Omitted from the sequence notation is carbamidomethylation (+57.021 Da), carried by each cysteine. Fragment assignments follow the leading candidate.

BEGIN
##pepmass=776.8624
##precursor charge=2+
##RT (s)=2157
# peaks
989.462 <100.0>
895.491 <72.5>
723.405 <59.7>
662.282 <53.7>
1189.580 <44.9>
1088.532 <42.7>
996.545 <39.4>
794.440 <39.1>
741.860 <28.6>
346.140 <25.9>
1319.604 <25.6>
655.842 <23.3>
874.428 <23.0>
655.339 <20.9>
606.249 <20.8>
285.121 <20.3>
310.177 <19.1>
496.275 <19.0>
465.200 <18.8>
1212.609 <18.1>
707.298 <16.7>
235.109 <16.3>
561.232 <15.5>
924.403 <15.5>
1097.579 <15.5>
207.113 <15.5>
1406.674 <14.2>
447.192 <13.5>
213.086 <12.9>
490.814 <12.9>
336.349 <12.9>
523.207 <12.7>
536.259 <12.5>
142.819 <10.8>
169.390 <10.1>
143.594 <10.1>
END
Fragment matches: 207.11 -> a2; 235.11 -> b2; 285.12 -> y2; 346.14 -> b3-18; 447.19 -> b4-18; 465.20 -> b4; 561.23 -> y4; 662.28 -> y5; 874.43 -> y7; 989.46 -> y8; 1088.53 -> y9; 1189.58 -> y10
What it could be:
1) FSETVDVITFEHE | 99%
Modifications: none
Molecular formula: C70H101N15O25
Precursor neutral mass: 1551.710 Da
Cleavage: one end was not made by the enzyme
Residues the ladder does not order: F1-S2, V7-I8, F10-E11, H12-E13

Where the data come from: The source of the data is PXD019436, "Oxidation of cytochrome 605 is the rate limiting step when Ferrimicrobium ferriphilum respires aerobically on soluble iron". Sample organism: Ferrimicrobium acidiphilum DSM 19497. Recorded for this sample: strain: DSM 19497; material: cells. Digestion protease: trypsin. MS/MS on Orbitrap Fusion, fragmentation by HCD.